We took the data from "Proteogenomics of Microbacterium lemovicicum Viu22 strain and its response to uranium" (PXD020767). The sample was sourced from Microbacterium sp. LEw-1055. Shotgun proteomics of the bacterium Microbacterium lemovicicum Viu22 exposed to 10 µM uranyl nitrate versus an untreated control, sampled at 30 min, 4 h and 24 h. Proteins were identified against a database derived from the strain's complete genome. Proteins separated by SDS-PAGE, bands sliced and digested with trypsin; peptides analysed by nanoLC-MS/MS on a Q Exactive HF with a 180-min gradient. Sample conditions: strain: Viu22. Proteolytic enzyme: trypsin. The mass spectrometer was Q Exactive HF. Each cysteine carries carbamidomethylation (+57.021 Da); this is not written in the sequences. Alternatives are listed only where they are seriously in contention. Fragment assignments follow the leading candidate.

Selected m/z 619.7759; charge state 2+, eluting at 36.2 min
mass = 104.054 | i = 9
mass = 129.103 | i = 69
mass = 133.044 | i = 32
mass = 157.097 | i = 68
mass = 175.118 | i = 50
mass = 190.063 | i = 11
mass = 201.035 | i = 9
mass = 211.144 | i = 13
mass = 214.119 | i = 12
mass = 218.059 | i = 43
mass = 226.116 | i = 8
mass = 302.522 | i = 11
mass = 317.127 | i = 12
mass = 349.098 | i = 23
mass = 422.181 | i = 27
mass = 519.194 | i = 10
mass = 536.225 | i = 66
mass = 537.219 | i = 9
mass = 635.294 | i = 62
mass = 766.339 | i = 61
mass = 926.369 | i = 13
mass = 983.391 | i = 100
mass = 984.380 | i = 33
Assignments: y1 175.118, y3 422.181, y4 536.225, y5 635.294, y6 766.339, y7 926.369, y8 983.391, b2 157.097, y4-NH3 519.194, a2 129.103, internal GC-CO 190.063, internal VN 214.119, internal GC 218.059, internal VGC 317.127, internal GCM 349.098, imm M 104.054, imm C(cam) 133.044
Proposed peptide: VGVGCMVNSCR
Estimated confidence: firm, 99%
Runners-up: n/a
Molecular formula: C47H83N17O16S3; Calculated mass: 1237.5366 Da; Error: +0.5 ppm; Matched intensity: 89%; Bond coverage: 8 of 10; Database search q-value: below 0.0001; Precursor neutral mass: 1237.537 Da